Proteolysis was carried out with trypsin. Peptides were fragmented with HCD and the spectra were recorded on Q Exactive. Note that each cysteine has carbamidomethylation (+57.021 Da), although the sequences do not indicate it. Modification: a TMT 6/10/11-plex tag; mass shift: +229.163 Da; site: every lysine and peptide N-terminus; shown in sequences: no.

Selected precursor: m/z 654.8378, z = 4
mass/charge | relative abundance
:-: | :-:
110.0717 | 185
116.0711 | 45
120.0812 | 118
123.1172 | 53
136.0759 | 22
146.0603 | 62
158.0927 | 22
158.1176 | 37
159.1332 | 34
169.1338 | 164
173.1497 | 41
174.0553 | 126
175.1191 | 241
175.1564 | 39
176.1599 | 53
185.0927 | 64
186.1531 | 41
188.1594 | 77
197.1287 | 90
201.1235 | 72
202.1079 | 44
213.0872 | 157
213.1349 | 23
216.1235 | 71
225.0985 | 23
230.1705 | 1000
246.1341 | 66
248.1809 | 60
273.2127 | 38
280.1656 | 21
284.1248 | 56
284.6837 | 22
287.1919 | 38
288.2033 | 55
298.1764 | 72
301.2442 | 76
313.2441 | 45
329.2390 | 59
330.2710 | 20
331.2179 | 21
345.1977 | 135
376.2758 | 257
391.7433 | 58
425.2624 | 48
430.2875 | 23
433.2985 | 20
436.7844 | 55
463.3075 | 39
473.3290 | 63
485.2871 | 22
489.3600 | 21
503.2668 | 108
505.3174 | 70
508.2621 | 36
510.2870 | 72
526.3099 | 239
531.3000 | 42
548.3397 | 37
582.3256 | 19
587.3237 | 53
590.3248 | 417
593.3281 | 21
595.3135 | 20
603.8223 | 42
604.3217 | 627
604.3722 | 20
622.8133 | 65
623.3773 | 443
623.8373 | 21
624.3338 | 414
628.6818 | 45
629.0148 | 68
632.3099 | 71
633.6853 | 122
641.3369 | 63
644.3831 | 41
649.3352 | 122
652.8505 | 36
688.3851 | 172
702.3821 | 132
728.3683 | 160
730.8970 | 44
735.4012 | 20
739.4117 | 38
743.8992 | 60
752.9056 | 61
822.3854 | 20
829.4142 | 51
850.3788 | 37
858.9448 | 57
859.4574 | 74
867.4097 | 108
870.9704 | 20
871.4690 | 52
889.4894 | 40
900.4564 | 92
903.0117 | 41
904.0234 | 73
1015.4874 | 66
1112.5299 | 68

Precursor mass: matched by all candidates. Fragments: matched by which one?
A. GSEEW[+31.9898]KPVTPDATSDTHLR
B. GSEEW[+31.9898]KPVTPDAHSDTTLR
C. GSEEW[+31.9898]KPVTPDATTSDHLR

Chosen: A (GSEEW[+31.9898]KPVTPDATSDTHLR).

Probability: 0.90
Ions assigned:
110.0717: imm H
158.0927: y1-NH3
175.1191: y1
213.1349: y3++
230.1705: cleaved tag
280.1656: int(PVT-H2O)
284.1248: int(PDA)
287.1919: b1
288.2033: y2
298.1764: int(PVT)
425.2624: y3
503.2668: b3
526.3099: y4
595.3135: b6-H2O++
604.3217: b6++
632.3099: b4
641.3369: y5
652.8505: b7++
702.3821: b8++
728.3683: y6
743.8992: b9-H2O++
752.9056: b9++
822.3854: a5
829.4142: y7
850.3788: b5
858.9448: b11++
900.4564: y8
1015.4874: y9
1112.5299: y10